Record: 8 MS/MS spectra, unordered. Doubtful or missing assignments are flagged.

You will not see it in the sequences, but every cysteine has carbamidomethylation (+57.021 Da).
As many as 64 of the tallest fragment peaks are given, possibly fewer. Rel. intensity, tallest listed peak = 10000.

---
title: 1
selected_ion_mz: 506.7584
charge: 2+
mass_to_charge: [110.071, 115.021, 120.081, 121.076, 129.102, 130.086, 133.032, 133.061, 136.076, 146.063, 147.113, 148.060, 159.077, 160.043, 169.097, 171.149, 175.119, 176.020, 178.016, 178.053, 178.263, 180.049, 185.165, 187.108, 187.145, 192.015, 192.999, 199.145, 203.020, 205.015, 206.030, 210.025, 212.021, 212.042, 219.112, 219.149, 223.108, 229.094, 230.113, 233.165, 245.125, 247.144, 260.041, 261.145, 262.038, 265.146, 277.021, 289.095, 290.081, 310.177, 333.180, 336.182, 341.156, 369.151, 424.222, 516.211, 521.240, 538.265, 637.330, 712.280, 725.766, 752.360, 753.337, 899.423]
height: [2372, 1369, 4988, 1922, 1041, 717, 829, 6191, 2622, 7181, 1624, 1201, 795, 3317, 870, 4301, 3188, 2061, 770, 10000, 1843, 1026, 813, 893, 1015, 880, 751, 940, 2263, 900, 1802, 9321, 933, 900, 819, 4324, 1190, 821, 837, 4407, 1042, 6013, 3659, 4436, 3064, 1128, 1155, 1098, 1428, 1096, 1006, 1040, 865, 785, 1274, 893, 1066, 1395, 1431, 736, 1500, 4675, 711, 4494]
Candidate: IFDVNNYK
Est. probability: 99%
Other candidates: none
Peak labels:
m/z 120.081: imm. F
m/z 129.102: y1-H2O
m/z 130.086: y1-NH3
m/z 136.076: imm. Y
m/z 147.113: y1
m/z 233.165: a2
m/z 310.177: y2
m/z 424.222: y3
m/z 521.240: y4-NH3
m/z 538.265: y4
m/z 637.330: y5
m/z 752.360: y6
m/z 899.423: y7

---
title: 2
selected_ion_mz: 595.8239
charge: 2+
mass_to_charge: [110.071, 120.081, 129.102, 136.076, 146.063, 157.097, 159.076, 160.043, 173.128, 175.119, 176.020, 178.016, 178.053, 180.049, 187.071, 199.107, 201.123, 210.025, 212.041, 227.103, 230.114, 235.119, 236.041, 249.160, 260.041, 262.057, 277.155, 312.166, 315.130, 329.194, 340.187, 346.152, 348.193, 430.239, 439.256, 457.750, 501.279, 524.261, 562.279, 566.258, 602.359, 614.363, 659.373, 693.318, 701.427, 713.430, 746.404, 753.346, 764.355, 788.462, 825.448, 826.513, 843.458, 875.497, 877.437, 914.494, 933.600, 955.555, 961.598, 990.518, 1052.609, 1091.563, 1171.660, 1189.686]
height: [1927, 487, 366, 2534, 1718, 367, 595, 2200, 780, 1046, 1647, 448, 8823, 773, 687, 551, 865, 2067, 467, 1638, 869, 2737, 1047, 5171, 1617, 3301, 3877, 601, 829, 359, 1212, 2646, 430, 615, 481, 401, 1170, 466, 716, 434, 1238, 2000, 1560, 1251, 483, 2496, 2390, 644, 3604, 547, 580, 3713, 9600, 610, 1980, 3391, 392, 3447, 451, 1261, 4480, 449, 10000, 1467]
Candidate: YLAPSGPSGTLK
Est. probability: 85%
Other candidates: none
Peak labels:
m/z 129.102: y1-H2O
m/z 136.076: imm. Y
m/z 249.160: a2
m/z 277.155: b2
m/z 348.193: b3
m/z 457.750: y10++
m/z 602.359: y6
m/z 659.373: y7
m/z 746.404: y8
m/z 825.448: y9-H2O
m/z 843.458: y9
m/z 914.494: y10

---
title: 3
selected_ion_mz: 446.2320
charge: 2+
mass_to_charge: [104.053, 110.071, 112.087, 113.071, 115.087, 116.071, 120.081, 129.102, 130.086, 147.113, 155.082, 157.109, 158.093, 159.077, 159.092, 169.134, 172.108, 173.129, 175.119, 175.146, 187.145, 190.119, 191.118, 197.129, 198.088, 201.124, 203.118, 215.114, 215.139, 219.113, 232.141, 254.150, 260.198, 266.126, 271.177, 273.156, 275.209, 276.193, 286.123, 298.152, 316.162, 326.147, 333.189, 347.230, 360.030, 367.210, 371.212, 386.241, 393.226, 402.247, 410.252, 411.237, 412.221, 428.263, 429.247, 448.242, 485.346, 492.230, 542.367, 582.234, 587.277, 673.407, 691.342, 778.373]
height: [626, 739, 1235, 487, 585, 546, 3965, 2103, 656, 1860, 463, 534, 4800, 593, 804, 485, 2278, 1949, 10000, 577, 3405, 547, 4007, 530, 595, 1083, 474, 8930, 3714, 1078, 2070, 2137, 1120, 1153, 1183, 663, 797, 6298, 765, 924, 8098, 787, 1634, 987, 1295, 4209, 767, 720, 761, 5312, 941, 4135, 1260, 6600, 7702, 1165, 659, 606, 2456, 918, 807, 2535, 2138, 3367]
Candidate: no peptide assigned

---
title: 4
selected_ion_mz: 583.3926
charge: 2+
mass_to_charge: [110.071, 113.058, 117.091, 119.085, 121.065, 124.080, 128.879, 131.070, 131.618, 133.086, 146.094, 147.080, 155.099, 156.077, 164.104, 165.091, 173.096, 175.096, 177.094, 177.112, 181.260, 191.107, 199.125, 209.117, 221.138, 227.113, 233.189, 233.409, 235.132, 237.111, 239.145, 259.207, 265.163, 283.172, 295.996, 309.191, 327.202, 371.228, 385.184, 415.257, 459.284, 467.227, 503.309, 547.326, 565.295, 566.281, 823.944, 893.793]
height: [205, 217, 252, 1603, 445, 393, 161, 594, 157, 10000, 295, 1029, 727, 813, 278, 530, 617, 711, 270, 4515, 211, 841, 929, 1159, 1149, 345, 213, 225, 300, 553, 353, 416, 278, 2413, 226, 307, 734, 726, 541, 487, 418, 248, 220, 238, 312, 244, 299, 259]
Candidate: no reliable match

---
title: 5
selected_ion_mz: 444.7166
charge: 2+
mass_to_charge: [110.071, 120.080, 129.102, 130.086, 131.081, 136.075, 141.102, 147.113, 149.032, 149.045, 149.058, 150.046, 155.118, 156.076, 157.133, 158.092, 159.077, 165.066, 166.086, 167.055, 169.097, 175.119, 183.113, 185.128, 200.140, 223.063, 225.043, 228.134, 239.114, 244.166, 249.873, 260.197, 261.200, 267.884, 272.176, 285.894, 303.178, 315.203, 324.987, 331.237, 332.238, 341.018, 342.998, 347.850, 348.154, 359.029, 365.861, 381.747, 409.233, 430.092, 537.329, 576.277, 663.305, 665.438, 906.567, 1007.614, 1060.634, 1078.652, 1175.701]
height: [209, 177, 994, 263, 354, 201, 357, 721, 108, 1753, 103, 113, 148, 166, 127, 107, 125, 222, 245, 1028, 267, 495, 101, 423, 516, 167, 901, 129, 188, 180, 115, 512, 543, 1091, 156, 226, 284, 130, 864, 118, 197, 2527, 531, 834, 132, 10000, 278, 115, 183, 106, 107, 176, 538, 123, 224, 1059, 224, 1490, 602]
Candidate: unknown

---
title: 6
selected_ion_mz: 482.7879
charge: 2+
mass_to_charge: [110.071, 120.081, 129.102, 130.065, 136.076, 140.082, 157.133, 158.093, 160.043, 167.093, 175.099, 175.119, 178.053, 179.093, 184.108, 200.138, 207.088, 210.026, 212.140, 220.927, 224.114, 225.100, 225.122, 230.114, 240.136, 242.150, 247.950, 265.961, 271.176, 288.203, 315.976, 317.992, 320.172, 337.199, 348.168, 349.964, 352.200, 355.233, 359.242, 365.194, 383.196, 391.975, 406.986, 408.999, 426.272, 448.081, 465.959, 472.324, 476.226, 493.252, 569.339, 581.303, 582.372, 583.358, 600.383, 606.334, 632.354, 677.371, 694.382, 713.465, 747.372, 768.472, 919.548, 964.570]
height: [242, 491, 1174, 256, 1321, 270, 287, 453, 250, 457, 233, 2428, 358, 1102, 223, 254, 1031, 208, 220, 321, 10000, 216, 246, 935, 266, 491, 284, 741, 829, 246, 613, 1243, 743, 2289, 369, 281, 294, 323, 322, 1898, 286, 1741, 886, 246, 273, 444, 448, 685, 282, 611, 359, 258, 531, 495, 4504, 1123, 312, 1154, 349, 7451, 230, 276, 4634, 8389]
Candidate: unknown

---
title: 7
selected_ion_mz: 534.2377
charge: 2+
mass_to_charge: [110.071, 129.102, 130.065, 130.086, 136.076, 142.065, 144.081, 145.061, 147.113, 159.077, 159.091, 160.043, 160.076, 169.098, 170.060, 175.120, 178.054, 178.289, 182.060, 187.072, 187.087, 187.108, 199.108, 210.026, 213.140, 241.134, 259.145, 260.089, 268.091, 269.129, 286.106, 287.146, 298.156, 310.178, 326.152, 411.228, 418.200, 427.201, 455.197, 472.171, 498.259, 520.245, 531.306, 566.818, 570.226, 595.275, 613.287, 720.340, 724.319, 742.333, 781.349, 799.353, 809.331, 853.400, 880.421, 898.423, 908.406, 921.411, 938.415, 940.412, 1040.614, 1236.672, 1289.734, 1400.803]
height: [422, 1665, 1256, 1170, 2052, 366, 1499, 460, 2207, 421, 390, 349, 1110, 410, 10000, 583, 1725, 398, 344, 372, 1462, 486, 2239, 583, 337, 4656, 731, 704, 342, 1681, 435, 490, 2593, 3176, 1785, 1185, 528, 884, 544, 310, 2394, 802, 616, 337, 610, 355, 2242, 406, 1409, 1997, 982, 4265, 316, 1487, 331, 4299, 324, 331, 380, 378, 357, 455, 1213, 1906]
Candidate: no reliable match

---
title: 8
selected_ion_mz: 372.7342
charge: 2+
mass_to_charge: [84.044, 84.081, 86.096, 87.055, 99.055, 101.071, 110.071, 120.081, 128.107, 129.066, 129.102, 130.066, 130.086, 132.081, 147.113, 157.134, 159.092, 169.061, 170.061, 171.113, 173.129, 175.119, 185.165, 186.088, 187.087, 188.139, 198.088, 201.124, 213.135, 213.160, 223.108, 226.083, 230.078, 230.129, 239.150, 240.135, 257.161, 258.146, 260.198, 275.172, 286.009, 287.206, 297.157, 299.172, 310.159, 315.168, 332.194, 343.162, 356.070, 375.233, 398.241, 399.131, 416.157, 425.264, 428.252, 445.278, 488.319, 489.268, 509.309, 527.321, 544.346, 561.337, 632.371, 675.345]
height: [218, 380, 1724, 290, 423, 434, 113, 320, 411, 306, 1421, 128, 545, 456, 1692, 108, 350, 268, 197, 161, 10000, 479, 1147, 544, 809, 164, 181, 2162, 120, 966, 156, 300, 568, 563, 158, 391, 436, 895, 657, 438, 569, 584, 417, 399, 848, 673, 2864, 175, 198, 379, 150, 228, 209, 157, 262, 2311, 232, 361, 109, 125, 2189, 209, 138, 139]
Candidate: SLVLGQK
Est. probability: 85%
Other candidates: none
Peak labels:
m/z 84.044: imm. Q-NH3
m/z 84.081: imm. K-NH3
m/z 86.096: imm. L/I
m/z 101.071: imm. Q
m/z 129.102: y1-H2O
m/z 130.086: y1-NH3
m/z 147.113: y1
m/z 171.113: internal-LG
m/z 173.129: a2
m/z 185.165: internal-LV-CO
m/z 186.088: internal-GQ
m/z 201.124: b2
m/z 213.160: internal-LV
m/z 257.161: y2-H2O
m/z 258.146: y2-NH3
m/z 275.172: y2
m/z 299.172: internal-LGQ
m/z 315.168: y3-NH3
m/z 332.194: y3
m/z 398.241: internal-VLGQ
m/z 428.252: y4-NH3
m/z 445.278: y4
m/z 527.321: y5-NH3
m/z 544.346: y5

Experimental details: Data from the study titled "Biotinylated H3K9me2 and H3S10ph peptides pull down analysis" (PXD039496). The sample is from Mus musculus. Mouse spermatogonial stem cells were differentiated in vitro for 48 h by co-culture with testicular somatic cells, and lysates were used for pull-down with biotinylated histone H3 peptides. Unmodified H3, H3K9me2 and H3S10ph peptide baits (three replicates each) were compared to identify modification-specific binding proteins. The proteins were cleaved with trypsin. Acquisition instrument: Orbitrap Fusion Lumos. Peaks come from MaxQuant's processed lists, in which most multiply charged fragments are given as 1+.